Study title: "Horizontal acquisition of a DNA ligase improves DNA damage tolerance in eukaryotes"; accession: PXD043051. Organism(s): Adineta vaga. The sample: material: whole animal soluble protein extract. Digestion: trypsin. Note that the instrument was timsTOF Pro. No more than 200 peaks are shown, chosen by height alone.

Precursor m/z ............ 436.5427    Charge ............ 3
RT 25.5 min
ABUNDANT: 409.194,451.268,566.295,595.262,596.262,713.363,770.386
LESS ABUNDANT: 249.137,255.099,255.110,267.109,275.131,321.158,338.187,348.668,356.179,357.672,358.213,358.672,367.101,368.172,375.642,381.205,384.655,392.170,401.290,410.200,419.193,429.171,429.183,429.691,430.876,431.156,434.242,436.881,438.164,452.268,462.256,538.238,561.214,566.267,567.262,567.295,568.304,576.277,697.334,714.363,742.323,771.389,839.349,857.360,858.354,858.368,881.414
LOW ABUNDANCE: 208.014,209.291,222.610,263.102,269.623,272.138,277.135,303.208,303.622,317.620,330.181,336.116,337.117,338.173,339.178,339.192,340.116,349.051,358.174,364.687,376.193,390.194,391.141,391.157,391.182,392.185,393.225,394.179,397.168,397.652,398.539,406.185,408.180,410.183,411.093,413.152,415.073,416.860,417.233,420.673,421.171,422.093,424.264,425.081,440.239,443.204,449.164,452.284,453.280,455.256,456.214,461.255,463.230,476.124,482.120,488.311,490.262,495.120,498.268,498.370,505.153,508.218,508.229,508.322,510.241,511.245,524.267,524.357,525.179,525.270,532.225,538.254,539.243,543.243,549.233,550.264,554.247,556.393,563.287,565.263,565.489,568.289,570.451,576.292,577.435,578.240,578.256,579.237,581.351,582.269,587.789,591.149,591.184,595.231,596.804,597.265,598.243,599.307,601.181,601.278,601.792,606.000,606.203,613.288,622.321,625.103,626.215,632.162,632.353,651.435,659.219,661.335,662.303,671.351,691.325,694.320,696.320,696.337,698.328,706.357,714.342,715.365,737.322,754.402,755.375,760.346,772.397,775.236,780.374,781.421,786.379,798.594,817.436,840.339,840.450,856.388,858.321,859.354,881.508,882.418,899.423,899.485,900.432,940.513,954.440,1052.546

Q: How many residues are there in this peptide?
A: 10 residues.

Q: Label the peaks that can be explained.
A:
* 338.19 = y2+ +YR
* 451.27 = y3+ +L
* 566.30 = y4+ +D
* 713.36 = y5+ +F
* 770.39 = y6+ +G
* 899.42 = y7+ +E
* 596.80 = y9++ +RH
* 272.14 = b2+ +DR
* 409.19 = b3+ +H
* 538.24 = b4+ +E
* 269.62 = b4++
* 595.26 = b5+ +G
* 742.32 = b6+ +F
* 857.36 = b7+ +D
* 429.18 = b7++
* 567.26 = b9++ +LY
* 321.16 = y2-NH3+
* 434.24 = y3-NH3+
* 696.34 = y5-NH3+
* 348.67 = y5-NH3++
* 881.41 = y7-H2O+
* 510.24 = y8-NH3++
* 587.79 = y9-H2O++
* 255.11 = b2-NH3+
* 391.18 = b3-H2O+
* 392.17 = b3-NH3+
* 578.24 = b5-NH3+
* 839.35 = b7-H2O+
* 840.34 = b7-NH3+
* 420.67 = b7-NH3++
* 381.21 = a3+
* 430.88 = prec-NH3+++
* 263.10 = FD internal
* 267.11 = HE internal
* 392.19 = DLY internal
* 339.19 = y2+ isotope
* 410.20 = b3+ isotope
* 421.17 = b7-NH3++ isotope
* 452.27 = y3+ isotope
* 539.24 = b4+ isotope
* 567.30 = y4+ isotope
* 596.26 = b5+ isotope
* 597.27 = b5+ 2nd isotope
* 714.36 = y5+ isotope
* 715.37 = y5+ 2nd isotope
* 771.39 = y6+ isotope
* 772.40 = y6+ 2nd isotope
* 858.37 = b7+ isotope
* 882.42 = y7-H2O+ isotope

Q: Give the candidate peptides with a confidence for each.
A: DRHEGFDLYR, 0.90; else DRHEGFDIYR, 0.10
Mass alone cannot separate the I and L versions.

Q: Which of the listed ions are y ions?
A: y2, y3, y4, y5, y6, y7 and y9.

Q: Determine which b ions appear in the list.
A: b2, b3, b4, b5, b6, b7 and b9.